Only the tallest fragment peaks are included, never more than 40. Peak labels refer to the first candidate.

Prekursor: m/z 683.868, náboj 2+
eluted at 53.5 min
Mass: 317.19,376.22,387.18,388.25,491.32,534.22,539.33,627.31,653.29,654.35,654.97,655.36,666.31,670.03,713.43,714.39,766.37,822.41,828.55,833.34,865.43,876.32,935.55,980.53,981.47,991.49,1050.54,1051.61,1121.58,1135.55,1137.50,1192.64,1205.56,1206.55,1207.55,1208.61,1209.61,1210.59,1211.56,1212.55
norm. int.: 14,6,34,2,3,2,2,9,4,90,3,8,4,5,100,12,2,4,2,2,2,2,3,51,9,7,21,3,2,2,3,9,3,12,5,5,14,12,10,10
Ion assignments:
* 317.19 = y3 +AAR
* 713.43 = y7
* 828.55 = y8 +D
* 991.49 = y9 +Y
* 376.22 = b1 +[+304.2071]-A
* 539.33 = b2 +Y
* 654.35 = b3 +D
* 822.41 = b5 +PA
* 935.55 = b6 +L
* 1050.54 = b7 +D
* 1121.58 = b8 +A
* 1192.64 = b9 +A
* 714.39 = y7 iso1
* 1051.61 = b7 iso1
Ranking:
1) [+304.2071]-AYDPALDAAR (0.99)
Modified residues: a TMTpro tag on the N-terminus
Monoisotopic mass: 1365.7213 Da
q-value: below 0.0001
Species: Streptomyces formicae

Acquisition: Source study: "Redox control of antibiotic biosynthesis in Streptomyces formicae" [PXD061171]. The sample was obtained from Streptomyces formicae. Conditions of this sample: material: whole-cell biomass; medium: SFM agar; time: 5 days growth. Peptides were produced with trypsin as the protease. Fragmentation by CID; spectra measured on Orbitrap Eclipse. Fragments were measured at unit resolution, so match them within 0.5 m/z.